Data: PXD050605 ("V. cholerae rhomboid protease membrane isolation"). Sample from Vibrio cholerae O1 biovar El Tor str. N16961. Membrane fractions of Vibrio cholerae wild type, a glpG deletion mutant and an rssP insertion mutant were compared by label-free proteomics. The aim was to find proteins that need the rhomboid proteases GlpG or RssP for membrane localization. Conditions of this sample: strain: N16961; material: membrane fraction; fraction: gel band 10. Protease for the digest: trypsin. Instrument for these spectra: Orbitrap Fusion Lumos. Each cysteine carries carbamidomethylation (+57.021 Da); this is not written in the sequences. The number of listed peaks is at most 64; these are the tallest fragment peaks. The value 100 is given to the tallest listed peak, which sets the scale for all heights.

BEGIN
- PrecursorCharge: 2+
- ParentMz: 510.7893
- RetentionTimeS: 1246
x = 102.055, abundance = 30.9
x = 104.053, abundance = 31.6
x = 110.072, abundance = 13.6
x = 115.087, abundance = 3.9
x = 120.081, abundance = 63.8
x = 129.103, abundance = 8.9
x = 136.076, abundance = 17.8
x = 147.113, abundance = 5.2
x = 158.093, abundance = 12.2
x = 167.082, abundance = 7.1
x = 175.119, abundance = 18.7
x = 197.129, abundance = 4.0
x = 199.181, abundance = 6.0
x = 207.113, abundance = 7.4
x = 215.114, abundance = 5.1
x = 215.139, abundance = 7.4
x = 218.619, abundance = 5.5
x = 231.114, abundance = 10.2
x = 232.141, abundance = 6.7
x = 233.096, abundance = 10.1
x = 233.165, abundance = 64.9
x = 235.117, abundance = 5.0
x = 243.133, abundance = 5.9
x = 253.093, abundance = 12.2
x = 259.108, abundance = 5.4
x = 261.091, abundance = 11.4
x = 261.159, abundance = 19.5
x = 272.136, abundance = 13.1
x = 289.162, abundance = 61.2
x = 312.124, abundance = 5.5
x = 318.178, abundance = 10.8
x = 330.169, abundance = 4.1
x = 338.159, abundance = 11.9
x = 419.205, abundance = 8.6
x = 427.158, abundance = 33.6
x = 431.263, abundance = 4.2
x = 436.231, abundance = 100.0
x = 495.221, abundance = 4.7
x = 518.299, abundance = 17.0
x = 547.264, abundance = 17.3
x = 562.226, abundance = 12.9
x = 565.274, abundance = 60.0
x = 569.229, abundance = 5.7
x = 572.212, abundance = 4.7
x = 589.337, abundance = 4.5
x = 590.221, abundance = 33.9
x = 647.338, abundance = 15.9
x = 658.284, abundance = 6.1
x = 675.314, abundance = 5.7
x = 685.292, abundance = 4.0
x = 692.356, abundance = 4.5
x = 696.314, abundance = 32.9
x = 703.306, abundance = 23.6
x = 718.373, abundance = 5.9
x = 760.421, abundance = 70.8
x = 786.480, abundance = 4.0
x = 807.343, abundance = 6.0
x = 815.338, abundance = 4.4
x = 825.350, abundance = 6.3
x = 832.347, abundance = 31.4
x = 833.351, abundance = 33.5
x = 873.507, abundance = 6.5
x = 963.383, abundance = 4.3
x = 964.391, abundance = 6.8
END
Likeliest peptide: FILESIGNK (almost certain)
Modified residues: none
Error: -1.1 ppm
Explained intensity: 30%
Bonds covered: 8 of 8
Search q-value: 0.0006
From protein: Uncharacterized protein (VC_A0405, Q9KMF5)
Organism: Vibrio cholerae
Neutral mass: 1019.564 Da
Order not fixed by the main ion series: none
Matched peaks:
760.42: b7
233.17: a2
120.08: imm(F)
102.06: imm(E)
261.16: b2
518.30: y5
647.34: y6
318.18: y3
129.10: y1-H2O
873.51: y8
147.11: y1
431.26: y4
330.17: LES internal
Likely also present: SSHDYLEMEFGGR (3+), giving y1 175.12, y2 232.14, y3 289.16, b4 427.16, y4 436.23, y5 565.27, b5 590.22, y6 696.31, b6 703.31, b7 832.35